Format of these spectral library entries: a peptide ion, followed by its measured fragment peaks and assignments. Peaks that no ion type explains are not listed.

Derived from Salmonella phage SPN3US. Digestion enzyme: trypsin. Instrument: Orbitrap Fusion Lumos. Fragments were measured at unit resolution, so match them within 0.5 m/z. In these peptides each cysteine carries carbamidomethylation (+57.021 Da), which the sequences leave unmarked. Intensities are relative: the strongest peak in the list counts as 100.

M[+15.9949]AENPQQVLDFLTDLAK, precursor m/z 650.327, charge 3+
120.19 31 immonium F
129.15 10 y1-H2O
147.20 11 y1
191.16 12 a2
200.24 11 y2-H2O
218.24 18 y2
219.14 30 b2
330.23 21 b3-H2O
331.29 26 y3
344.35 88 b6(2+)
348.18 19 b3
434.23 14 a4
444.21 12 b4-H2O
446.28 23 y4
457.68 16 b8(2+)
462.19 100 b4
463.18 20 b4 isotope
547.34 61 y5
548.29 17 y5 isotope
660.44 42 y6
661.40 19 y6 isotope
687.31 41 b6
688.31 14 b6 isotope
798.32 17 b7-NH3
807.49 48 y7
808.51 30 y7 isotope
815.38 65 b7
816.36 27 b7 isotope
914.44 30 b8
915.43 17 b8 isotope
922.53 96 y8
923.49 65 y8 isotope
1035.58 74 y9
1036.58 60 y9 isotope
1134.65 23 y10
1135.64 18 y10 isotope
Assignment confidence: 99%